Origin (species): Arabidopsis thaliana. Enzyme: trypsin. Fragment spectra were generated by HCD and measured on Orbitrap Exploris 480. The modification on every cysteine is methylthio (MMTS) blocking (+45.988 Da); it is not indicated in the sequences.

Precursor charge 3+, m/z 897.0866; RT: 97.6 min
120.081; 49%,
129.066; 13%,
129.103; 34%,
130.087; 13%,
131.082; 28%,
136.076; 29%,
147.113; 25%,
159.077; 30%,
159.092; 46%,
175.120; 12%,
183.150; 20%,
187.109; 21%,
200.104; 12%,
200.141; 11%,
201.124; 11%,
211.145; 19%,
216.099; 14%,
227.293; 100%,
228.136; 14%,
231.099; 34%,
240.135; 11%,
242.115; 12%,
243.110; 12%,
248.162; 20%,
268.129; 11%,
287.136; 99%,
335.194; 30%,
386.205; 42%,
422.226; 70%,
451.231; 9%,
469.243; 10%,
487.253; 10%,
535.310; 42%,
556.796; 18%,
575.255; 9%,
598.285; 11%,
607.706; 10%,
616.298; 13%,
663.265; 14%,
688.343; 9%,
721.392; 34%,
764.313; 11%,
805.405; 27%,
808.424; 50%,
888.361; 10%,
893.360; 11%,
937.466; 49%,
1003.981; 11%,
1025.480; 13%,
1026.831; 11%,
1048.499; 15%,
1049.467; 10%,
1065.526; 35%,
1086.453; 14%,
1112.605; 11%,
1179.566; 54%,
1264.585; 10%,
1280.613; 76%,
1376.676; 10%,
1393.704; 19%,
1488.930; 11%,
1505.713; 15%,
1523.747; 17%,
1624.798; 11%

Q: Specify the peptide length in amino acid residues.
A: It has 24 residues.

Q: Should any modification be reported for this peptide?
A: No, nothing to report.

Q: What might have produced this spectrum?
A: SAQVTESTDFTELTNQESWLSSTK (confidence 99%)

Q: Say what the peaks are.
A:
* 120.08 = imm. F
* 129.10 = y1-H2O
* 130.09 = y1-NH3
* 131.08 = a2
* 147.11 = y1
* 159.08 = b2
* 200.10 = int. AQ
* 200.14 = int. QV-CO
* 201.12 = int. VT
* 216.10 = int. TN
* 228.14 = int. QV
* 231.10 = int. TE
* 243.11 = int. NQ
* 248.16 = y2
* 287.14 = b3
* 335.19 = y3
* 386.21 = b4
* 422.23 = y4
* 487.25 = b5
* 535.31 = y5
* 598.29 = b6-H2O
* 616.30 = b6
* 688.34 = y12-H2O^2
* 721.39 = y6
* 808.42 = y7
* 937.47 = y8
* 1048.50 = y9-NH3
* 1065.53 = y9
* 1179.57 = y10
* 1280.61 = y11
* 1376.68 = y12-NH3
* 1393.70 = y12
* 1505.71 = y13-NH3

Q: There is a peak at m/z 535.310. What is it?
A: What appears at m/z 535.310 is y5, namely the last 5 residues (LSSTK), charge 1+.

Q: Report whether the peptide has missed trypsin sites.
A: No missed sites.

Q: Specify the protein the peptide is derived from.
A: ATP-citrate synthase alpha chain protein 3 (ACLA-3, O80526), residues 31 to 54 (not unique: other genes encoding it, 1).

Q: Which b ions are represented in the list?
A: b2, b3, b4, b5 and b6.